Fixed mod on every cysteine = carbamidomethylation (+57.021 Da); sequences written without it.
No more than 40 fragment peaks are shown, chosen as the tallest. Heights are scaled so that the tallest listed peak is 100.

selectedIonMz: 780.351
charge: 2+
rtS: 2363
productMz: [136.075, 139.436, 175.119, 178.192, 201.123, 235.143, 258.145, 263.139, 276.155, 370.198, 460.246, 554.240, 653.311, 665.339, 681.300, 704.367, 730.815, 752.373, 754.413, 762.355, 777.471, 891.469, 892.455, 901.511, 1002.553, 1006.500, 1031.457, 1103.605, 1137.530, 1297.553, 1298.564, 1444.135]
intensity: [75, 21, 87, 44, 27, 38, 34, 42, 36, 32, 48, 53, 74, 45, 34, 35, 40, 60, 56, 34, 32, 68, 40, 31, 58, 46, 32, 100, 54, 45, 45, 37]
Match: VYCMDHTYTTIR
Probability: 99%
Runners-up: -
Calculated monoisotopic mass: 1558.6908 Da
Matched intensity: 40%
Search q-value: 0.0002
Protein: Rap guanine nucleotide exchange factor 4 (RAPGEF4, Q8WZA2)
Position in protein: 674-685
Taxon: Homo sapiens
Observed mass: 1558.687 Da
Matched peaks:
mz,ion
136.08,imm(Y)
175.12,y1
235.14,a2
263.14,b2
730.82,y11^2
754.41,y6
891.47,y7
1006.50,y8
1137.53,y9
1297.55,y10
1298.56,y10+i

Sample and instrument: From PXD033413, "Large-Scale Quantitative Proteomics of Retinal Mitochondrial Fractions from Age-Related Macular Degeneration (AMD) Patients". The sample analysed here came from Homo sapiens. The sample: material: retinal pigment epithelium, organelle-enriched fraction; clinical group: no AMD (Minnesota Grading System stage 1). Digestion of the proteins employed trypsin. The data come from Orbitrap Fusion Lumos.